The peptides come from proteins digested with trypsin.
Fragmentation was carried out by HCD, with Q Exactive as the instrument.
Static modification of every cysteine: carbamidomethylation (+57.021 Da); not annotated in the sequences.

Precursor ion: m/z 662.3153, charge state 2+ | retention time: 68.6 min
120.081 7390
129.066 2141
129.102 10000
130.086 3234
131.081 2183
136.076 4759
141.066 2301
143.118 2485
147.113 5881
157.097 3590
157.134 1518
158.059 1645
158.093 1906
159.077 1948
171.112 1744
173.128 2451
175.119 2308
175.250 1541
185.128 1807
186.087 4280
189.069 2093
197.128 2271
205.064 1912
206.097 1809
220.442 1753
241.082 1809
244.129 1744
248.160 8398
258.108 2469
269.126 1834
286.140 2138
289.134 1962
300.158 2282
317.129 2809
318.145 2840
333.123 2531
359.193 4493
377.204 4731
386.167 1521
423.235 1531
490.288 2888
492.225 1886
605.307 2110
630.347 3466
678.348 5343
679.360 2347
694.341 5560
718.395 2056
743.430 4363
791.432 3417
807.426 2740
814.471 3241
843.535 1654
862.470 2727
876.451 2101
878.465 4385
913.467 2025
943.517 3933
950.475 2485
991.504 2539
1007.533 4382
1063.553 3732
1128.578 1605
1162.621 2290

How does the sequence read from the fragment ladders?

The precursor appears at m/z 662.3153 with charge 2+; its neutral mass is 1322.616 Da.

The y series goes from the C-terminus, and its starting value is water plus a proton (19.018):
y1 147.113: +128.095 = K
y2 248.160: +101.047 = T
y3 377.204: +129.044 = E
y4 490.288: +113.084 = L/I
y6 678.348: +188.060 = a mass that would fit G + M, or S + T
y7 791.432: +113.084 = L/I
y8 862.470: +71.038 = A
y9 991.504: +129.034 = E
Difference between MH+ and the last y ion: 332.12 = unidentified residues

Start at 1.007 (a proton) and follow the b series from the N-terminus:
b2 205.064: +204.057 = a mass that would fit G + M(+15.99)
b3 333.123: +128.059 = Q

Partial sequence: [204.057 Da]QEAL[188.060 Da]LETK. Read L as L or I.

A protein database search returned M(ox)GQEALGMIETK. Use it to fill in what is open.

204.057 Da is M(ox)G, whose residues add up to 204.057.
188.060 Da is GM, whose residues add up to 188.062.
Its calculated mass is 1322.621 Da, and the precursor gives 1322.616.

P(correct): 0.95
Ion assignments: 147.11 y1, 248.16 y2, 377.20 y3, 490.29 y4, 678.35 y6, 791.43 y7, 862.47 y8, 991.50 y9, 205.06 b2, 333.12 b3, 129.10 y1-H2O, 130.09 y1-NH3, 359.19 y3-H2O, 141.07 b2-CH4SO, 269.13 b3-CH4SO, 386.17 int(GQEA)